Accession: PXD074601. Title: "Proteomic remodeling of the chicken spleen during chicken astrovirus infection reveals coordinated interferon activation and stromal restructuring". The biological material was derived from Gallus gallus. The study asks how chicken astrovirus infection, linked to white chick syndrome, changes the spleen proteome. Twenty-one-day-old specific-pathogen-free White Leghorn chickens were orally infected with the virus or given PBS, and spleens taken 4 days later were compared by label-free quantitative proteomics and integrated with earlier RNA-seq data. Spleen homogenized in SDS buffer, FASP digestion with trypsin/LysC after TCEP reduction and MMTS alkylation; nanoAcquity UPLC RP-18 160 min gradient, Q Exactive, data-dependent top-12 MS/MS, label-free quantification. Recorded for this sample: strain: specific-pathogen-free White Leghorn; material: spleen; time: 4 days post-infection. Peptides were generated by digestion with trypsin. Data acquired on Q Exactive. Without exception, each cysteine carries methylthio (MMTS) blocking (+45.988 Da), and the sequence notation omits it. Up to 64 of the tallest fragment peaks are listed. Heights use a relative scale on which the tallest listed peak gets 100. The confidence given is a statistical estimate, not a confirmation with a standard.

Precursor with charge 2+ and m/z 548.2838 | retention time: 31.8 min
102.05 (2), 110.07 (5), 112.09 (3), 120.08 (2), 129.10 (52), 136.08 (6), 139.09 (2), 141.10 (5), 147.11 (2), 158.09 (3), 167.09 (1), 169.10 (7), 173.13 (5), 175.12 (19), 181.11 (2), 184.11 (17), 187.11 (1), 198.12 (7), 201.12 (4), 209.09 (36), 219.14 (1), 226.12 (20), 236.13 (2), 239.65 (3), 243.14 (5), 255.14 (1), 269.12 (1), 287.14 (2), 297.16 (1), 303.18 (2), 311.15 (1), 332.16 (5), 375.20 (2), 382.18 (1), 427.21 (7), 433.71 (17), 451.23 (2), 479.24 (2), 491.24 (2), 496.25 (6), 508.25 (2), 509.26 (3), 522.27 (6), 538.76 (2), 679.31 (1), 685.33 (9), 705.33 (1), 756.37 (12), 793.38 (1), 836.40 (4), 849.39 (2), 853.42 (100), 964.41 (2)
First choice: NKPAYFAER (confident, 99%)
Modified residues: none
Chemical formula: C50H74N14O14
Mass error: +2.0 ppm
Explained intensity: 53%
Cleavages seen: 6 of 8
Source protein: Annexin (ANXA4, A0A8V0Z731)
Location: 259-267
Order not fixed by the main ion series: N1-K2, A7-E8
Fragment assignments:
102.05 2 ?
110.07 5 ?
112.09 3 Imm-R-NH3
120.08 2 Imm-F
129.10 52 ?
136.08 6 Imm-Y
139.09 2 ?
141.10 5 int PA-CO
147.11 2 ?
158.09 3 y(1)-NH3
167.09 1 ?
169.10 7 int PA
173.13 5 ?
175.12 19 y(1)
181.11 2 ?
184.11 17 ?
187.11 1 ?
198.12 7 ?
201.12 4 ?
209.09 36 ?
219.14 1 ?
226.12 20 b(2)-NH3
236.13 2 ?
239.65 3 ?
243.14 5 b(2)
255.14 1 ?
269.12 1 ?
287.14 2 y(2)-NH3
297.16 1 ?
303.18 2 ?
311.15 1 ?
332.16 5 int PAY
375.20 2 y(3)
382.18 1 int AYF
427.21 7 y(7)++
433.71 17 ?
451.23 2 ?
479.24 2 ?
491.24 2 ?
496.25 6 ?
508.25 2 ?
509.26 3 ?
522.27 6 y(4)
538.76 2 ?
679.31 1 int PAYFAE
685.33 9 y(5)
705.33 1 ?
756.37 12 y(6)
793.38 1 ?
836.40 4 y(7)-NH3
849.39 2 ?
853.42 100 y(7)
964.41 2 ?